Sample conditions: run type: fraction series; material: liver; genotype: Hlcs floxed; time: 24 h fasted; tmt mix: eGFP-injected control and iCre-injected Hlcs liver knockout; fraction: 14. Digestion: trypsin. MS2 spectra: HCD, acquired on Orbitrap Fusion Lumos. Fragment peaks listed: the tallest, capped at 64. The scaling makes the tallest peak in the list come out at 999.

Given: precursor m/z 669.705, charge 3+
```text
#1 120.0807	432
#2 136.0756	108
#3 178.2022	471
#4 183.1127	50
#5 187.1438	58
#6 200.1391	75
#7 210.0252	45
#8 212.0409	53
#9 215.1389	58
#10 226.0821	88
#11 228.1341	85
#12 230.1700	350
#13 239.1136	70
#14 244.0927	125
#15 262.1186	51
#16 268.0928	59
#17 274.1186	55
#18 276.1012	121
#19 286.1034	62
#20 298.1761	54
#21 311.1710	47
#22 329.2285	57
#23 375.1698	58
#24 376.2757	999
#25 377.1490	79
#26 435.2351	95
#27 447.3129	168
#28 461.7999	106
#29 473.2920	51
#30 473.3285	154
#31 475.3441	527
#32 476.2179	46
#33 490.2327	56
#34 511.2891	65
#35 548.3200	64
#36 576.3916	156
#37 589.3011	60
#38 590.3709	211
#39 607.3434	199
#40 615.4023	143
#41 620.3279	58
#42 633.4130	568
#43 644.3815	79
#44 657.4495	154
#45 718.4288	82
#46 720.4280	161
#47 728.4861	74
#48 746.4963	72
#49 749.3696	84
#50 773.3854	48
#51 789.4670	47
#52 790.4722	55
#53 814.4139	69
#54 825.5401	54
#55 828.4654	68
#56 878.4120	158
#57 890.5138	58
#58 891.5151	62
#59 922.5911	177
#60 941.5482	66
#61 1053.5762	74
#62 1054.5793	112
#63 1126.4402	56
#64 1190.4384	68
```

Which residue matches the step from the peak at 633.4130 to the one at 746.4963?
The gap comes to 113.0833. The residue that fits is leucine or isoleucine (L/I), residue mass 113.0841.

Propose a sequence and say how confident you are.
LTM[Oxidation]QVTTLNENLGTVK[TMT6plex], high

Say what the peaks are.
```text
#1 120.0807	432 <?>
#2 136.0756	108 <?>
#3 178.2022	471 <?>
#4 183.1127	50 <?>
#5 187.1438	58 <a(2)>
#6 200.1391	75 <?>
#7 210.0252	45 <?>
#8 212.0409	53 <?>
#9 215.1389	58 <b(2)>
#10 226.0821	88 <?>
#11 228.1341	85 <?>
#12 230.1700	350 <cleaved tag>
#13 239.1136	70 <?>
#14 244.0927	125 <?>
#15 262.1186	51 <?>
#16 268.0928	59 <?>
#17 274.1186	55 <?>
#18 276.1012	121 <?>
#19 286.1034	62 <?>
#20 298.1761	54 <b(3)-CH4SO>
#21 311.1710	47 <?>
#22 329.2285	57 <?>
#23 375.1698	58 <int(M[Oxidation]QV)>
#24 376.2757	999 <y(1)>
#25 377.1490	79 <int(TM[Oxidation]Q)>
#26 435.2351	95 <?>
#27 447.3129	168 <?>
#28 461.7999	106 <?>
#29 473.2920	51 <?>
#30 473.3285	154 <?>
#31 475.3441	527 <y(2)>
#32 476.2179	46 <int(TM[Oxidation]QV)>
#33 490.2327	56 <b(4)>
#34 511.2891	65 <?>
#35 548.3200	64 <?>
#36 576.3916	156 <y(3)>
#37 589.3011	60 <b(5)>
#38 590.3709	211 <?>
#39 607.3434	199 <?>
#40 615.4023	143 <y(4)-H2O>
#41 620.3279	58 <?>
#42 633.4130	568 <y(4)>
#43 644.3815	79 <?>
#44 657.4495	154 <?>
#45 718.4288	82 <?>
#46 720.4280	161 <?>
#47 728.4861	74 <y(5)-H2O>
#48 746.4963	72 <y(5)>
#49 749.3696	84 <?>
#50 773.3854	48 <b(7)-H2O>
#51 789.4670	47 <?>
#52 790.4722	55 <?>
#53 814.4139	69 <?>
#54 825.5401	54 <?>
#55 828.4654	68 <?>
#56 878.4120	158 <?>
#57 890.5138	58 <?>
#58 891.5151	62 <?>
#59 922.5911	177 <?>
#60 941.5482	66 <?>
#61 1053.5762	74 <?>
#62 1054.5793	112 <?>
#63 1126.4402	56 <?>
#64 1190.4384	68 <?>
```

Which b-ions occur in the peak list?
b2, b4 and b5.

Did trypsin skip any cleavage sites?
None were missed.

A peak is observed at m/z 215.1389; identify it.
The peak at m/z 215.1389 is the ion b(2), which here means the first 2 residues (LT), charge 1+.

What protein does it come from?
Early endosome antigen 1 (Eea1, Q8BL66), residues 1239 to 1254.